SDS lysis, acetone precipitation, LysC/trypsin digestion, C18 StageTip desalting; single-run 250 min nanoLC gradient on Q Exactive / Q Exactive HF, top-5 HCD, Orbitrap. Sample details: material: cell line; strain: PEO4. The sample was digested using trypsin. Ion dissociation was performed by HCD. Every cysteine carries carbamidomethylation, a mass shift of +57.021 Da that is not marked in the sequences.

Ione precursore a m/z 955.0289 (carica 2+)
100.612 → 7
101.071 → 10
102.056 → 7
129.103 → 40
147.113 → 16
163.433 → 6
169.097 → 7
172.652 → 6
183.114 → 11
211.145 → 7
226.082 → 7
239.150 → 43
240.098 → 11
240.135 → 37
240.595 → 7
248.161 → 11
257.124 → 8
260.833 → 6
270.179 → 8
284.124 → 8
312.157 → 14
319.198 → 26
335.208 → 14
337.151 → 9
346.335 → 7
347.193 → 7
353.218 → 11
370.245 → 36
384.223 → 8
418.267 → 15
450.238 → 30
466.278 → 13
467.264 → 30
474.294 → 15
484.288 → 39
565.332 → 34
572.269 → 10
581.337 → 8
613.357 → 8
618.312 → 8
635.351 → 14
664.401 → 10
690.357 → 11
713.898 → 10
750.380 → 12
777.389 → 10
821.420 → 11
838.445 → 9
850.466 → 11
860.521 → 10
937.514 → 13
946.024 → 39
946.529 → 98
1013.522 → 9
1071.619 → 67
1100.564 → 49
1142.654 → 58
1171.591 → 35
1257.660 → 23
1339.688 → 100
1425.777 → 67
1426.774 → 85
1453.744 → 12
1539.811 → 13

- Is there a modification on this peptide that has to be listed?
  None to report.

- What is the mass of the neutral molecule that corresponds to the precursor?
  It is 1908.043 Da, since (m/z − 1.00728) × 2 gives that value.

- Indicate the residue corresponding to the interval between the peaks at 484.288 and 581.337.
  The match is proline (P): gap 97.049, residue mass 97.053.

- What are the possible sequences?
  #1 QKLNPADAPNPVVFVATK (confident)

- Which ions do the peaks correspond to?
  101.07 a1; 129.10 y1-H2O; 147.11 y1; 169.10 internal PA; 239.15 b2-H2O; 240.14 b2-NH3; 248.16 y2; 284.12 internal PAD; 319.20 y3; 353.22 b3-NH3; 370.25 b3; 418.27 y4; 466.28 b4-H2O; 467.26 b4-NH3; 484.29 b4; 565.33 y5; 581.34 b5; 635.35 b6-NH3; 664.40 y6; 750.38 b7-NH3; 821.42 b8-NH3; 838.45 b8; 860.52 y8; 946.02 precursor-H2O++; 946.53 precursor-NH3++; 1071.62 y10; 1142.65 y11; 1425.78 y14; 1426.77 y14 M+1; 1539.81 y15

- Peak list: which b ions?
  b3, b4, b5 and b8.